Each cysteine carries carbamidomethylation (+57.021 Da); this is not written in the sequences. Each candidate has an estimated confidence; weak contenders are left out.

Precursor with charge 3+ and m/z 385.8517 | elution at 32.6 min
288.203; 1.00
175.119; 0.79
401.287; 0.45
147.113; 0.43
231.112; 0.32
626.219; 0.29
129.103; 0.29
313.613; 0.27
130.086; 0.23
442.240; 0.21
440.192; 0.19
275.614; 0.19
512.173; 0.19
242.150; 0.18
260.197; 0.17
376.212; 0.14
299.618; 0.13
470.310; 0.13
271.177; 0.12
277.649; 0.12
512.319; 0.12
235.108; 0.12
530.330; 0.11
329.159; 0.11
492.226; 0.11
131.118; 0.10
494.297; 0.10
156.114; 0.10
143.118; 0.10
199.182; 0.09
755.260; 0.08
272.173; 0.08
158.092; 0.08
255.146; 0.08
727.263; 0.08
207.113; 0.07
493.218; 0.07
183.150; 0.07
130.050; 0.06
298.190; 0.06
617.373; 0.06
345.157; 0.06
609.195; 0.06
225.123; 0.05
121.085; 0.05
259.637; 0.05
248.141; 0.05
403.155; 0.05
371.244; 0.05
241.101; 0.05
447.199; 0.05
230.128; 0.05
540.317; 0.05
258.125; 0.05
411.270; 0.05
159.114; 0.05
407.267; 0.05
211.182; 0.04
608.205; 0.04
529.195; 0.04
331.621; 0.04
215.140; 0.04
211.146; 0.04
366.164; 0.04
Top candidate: LQMDNELLR and an aluminium ion in place of three protons (+23.958 Da), position not fixed by the fragments
Conf.: 0.90
Runners-up: none
Organism: Homo sapiens
Peak annotations: [(288.203, "y2"), (175.119, "y1"), (401.287, "y3"), (626.219, "b5"), (512.173, "b4"), (242.150, "b2"), (271.177, "y2-17"), (512.319, "y4-18"), (530.330, "y4"), (755.260, "b6"), (158.092, "y1-17"), (727.263, "a6"), (609.195, "b5-17"), (225.123, "b2-17"), (608.205, "b5-18")]

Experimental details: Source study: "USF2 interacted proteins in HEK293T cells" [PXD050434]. The material is from Homo sapiens. USF2 was identified as a repressor of lysosomal genes, and this study seeks its co-repressor complex. GFP-tagged USF2 was overexpressed in HEK293T cells and pulled down with GFP-Trap beads, and the co-purified proteins were identified by LC-MS/MS. GFP-USF2 overexpressed in HEK293T; GFP-Trap magnetic bead pull-down; eluates purified and analysed by LC-MS/MS on an Orbitrap Exploris 240. Experimental condition: strain: HEK293T; material: cells; genotype: overexpression of GFP-USF2; treatment: GFP-Trap pull-down (bait GFP-USF2); extract: GFP-Trap eluate. Enzyme: trypsin. How were the spectra acquired? On Orbitrap Exploris 240, using HCD.